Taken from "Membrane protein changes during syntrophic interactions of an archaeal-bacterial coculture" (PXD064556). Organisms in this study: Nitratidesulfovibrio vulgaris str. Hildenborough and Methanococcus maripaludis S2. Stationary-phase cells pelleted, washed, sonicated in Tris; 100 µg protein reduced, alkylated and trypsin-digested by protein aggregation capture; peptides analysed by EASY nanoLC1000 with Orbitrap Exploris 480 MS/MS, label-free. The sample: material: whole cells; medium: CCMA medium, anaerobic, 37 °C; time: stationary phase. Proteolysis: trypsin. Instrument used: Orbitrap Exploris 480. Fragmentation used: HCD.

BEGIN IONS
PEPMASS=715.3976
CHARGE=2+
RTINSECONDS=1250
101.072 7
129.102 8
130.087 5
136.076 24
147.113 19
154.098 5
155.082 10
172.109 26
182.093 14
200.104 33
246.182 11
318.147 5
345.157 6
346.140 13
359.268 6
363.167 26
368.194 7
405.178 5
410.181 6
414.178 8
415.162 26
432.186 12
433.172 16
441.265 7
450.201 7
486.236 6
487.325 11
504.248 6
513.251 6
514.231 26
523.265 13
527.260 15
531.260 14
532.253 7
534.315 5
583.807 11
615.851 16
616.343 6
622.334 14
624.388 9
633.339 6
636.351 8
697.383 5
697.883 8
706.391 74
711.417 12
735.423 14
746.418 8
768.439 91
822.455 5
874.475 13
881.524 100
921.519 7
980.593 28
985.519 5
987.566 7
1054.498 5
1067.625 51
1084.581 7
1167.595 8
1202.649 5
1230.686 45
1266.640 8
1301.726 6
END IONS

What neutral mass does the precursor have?
1428.781 Da, calculated as (m/z − 1.00728) × 2.

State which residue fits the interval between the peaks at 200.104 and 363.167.
Observed difference: 163.063. Matching residue: tyrosine (Y). Residue mass: 163.063.

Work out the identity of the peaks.
y1 +K 147.113
y2 +V 246.182
y3 +L 359.268
y4 +Q 487.325
y5 +H 624.388
y6 +S 711.417
y7 +G 768.439
y8 +L 881.524
y8++ 441.265
y9 +V 980.593
y10 +S 1067.625
y10++ 534.315
y11 +Y 1230.686
y11++ 615.851
y12 +A 1301.726
b2 +QA 200.104
b3 +Y 363.167
b4 +S 450.201
y1-H2O 129.102
y1-NH3 130.087
b2-H2O 182.093
b3-H2O 345.157
b3-NH3 346.140
b4-H2O 432.186
b4-NH3 433.172
b5-H2O 531.260
b10-NH3 1054.498
b10-H2O++ 527.260
b11-H2O++ 583.807
b12-H2O++ 633.339
a1 101.072
a2 172.109
precursor-H2O++ 706.391
int. GSHQ 410.181
immonium Y 136.076

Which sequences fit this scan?
QAYSVLGSHQLVK
Estimated confidence: firm, 99%
Further peaks fit a co-eluting peptide: EVGSAIQTIQTGAR, charge 2, m/z 715.89; its peaks: y7 746.418, y8 874.475, y9 987.566, y12 1202.649